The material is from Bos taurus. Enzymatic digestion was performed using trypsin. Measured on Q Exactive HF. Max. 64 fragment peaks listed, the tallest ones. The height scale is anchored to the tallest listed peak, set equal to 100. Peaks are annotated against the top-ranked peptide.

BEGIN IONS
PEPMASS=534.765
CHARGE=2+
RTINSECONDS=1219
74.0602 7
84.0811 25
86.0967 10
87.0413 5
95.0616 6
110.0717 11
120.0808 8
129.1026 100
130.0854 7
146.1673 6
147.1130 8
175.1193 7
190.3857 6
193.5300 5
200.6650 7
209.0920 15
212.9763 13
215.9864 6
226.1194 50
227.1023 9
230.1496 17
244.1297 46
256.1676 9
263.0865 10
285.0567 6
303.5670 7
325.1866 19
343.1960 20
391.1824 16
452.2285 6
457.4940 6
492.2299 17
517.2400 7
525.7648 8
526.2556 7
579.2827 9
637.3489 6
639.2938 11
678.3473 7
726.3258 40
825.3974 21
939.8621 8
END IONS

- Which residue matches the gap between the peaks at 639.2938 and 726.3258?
  Observed difference: 87.0320. Matching residue: serine (S). Residue mass: 87.0320.

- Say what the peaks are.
  74.0602 = T immonium, 84.0811 = K-NH3 immonium, 120.0808 = F immonium, 226.1194 = b2-H2O, 227.1023 = b2-NH3, 230.1496 = int TK, 244.1297 = b2, 263.0865 = y2, 325.1866 = b3-H2O, 343.1960 = b3, 391.1824 = y3, 452.2285 = b8-H2O++, 492.2299 = y4, 525.7648 = precursor-H2O++, 526.2556 = precursor-NH3++, 639.2938 = y5, 678.3473 = b6, 726.3258 = y6, 825.3974 = y7

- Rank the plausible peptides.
  DKVSFTKDE - very high

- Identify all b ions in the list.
  b2, b3 and b6.

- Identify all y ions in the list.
  y2, y3, y4, y5, y6 and y7.

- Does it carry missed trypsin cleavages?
  It contains 2, located after K2 and K7.